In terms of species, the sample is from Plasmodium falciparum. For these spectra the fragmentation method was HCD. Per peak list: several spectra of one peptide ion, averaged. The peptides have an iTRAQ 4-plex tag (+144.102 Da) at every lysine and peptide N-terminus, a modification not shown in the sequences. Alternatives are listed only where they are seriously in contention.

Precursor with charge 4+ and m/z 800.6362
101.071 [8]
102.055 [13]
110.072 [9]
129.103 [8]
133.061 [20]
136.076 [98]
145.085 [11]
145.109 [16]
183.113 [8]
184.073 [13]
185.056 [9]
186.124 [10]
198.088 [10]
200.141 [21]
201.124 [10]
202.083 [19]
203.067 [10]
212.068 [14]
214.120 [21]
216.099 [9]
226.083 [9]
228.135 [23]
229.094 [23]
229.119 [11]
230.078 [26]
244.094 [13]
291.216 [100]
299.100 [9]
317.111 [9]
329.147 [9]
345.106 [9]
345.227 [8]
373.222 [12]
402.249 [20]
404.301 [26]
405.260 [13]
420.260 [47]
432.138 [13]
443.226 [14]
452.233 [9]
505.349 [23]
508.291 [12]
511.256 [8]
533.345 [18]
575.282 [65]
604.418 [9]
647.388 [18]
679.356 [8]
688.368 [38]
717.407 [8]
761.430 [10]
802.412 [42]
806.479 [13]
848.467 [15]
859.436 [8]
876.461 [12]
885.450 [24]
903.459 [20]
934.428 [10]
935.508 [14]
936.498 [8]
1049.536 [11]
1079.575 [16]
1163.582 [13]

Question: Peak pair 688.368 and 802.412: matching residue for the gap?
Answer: It works out to 114.044, which fits asparagine (N) (residue mass 114.043).

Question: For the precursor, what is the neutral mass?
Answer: Evaluating 4 × (m/z − 1.00728) gives 3198.516 Da.

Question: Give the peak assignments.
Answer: [(291.216, "y1 +K"), (420.260, "y2 +E"), (533.345, "y3 +I"), (647.388, "y4 +N"), (761.430, "y5 +N"), (848.467, "y6 +S"), (1049.536, "y8 +NS"), (1163.582, "y9 +N"), (373.222, "b2 +EV"), (575.282, "b4 +SD"), (688.368, "b5 +L"), (802.412, "b6 +N"), (903.459, "b7 +T"), (402.249, "y2-H2O"), (885.450, "b7-H2O"), (345.227, "a2"), (184.073, "int NS-H2O"), (185.056, "int SD-H2O"), (186.124, "int VN-CO"), (198.088, "int NT-H2O"), (200.141, "int LN-CO"), (201.124, "int DL-CO"), (202.083, "int NS"), (203.067, "int SD"), (214.120, "int VN"), (216.099, "int NT"), (228.135, "int LN"), (229.094, "int NN"), (229.119, "int DL"), (230.078, "int DN"), (299.100, "int SDN-H2O"), (317.111, "int SDN"), (329.147, "int NDV"), (345.106, "int DND"), (432.138, "int SDND"), (102.055, "immonium E"), (136.076, "immonium Y"), (145.109, "intact tag")]

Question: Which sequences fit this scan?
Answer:
1. EVSDLNTYSDNDVNVNINNSSNNIEK (prob. 0.99)

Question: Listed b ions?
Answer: b2, b4, b5, b6 and b7.